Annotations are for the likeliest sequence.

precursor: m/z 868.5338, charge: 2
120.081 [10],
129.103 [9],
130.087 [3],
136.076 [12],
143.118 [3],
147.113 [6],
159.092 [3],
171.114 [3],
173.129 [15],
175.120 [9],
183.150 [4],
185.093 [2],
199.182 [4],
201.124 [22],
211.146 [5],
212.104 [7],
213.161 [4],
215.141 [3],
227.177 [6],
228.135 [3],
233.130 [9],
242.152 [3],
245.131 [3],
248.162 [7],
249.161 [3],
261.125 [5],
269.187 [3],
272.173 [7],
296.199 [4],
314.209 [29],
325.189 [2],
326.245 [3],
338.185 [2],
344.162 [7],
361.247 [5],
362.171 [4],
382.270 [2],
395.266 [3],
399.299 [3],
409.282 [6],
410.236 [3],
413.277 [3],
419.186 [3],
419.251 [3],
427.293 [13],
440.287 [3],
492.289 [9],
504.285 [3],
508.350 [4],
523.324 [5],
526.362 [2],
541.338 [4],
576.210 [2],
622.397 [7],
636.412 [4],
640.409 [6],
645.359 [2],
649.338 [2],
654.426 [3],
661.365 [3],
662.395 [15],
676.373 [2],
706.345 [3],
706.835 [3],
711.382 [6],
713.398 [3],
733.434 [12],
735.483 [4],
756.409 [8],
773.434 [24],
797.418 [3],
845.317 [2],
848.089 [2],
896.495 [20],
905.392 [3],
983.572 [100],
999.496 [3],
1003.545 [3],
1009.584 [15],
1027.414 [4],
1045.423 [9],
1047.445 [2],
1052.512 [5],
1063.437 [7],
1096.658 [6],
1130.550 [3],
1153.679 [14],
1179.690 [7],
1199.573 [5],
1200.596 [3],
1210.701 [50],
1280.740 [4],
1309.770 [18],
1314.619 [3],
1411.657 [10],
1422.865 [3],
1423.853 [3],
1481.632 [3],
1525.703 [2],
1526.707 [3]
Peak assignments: y1 = 175.120, y2 = 338.185, y6 = 773.434, y8 = 983.572, y8++ = 492.289, y9 = 1096.658, y10 = 1153.679, y11 = 1210.701, y12 = 1309.770, y13 = 1422.865, b2 = 201.124, b3 = 314.209, b4 = 427.293, b5 = 526.362, b7 = 640.409, y6-NH3 = 756.409, b3-H2O = 296.199, b4-H2O = 409.282, b5-H2O = 508.350, b7-H2O = 622.397, b8-H2O = 735.483, a2 = 173.129, a4 = 399.299, GL-CO internal = 143.118, GL internal = 171.114, LP-CO internal = 183.150, LL-CO internal = 199.182, LP internal = 211.146, VL internal = 213.161, LL internal = 227.177, GGL internal = 228.135, QL internal = 242.152, GGLP internal = 325.189, VLL internal = 326.245, Y immonium = 136.076
Putative IDs:
1. TVLLVGGLPLPPQLYR	99%
Chemical formula: C83H138N20O20
Monoisotopic mass: 1735.0396 Da
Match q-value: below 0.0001
Source protein: Probable ATP-dependent RNA helicase DDX59 (DDX59, Q5T1V6)

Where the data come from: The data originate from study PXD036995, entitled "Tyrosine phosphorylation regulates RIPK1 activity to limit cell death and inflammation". The biological source of the sample is Homo sapiens. Conditions of this sample: strain: HEK293T; material: cells; genotype: overexpression of Flag-tagged human RIPK1; treatment: anti-Flag pull-down of Flag-RIPK1; extract: anti-Flag immunoprecipitate, in-gel tryptic digest. For digestion, trypsin was used. Spectra were acquired by HCD fragmentation; the instrument was Orbitrap Fusion.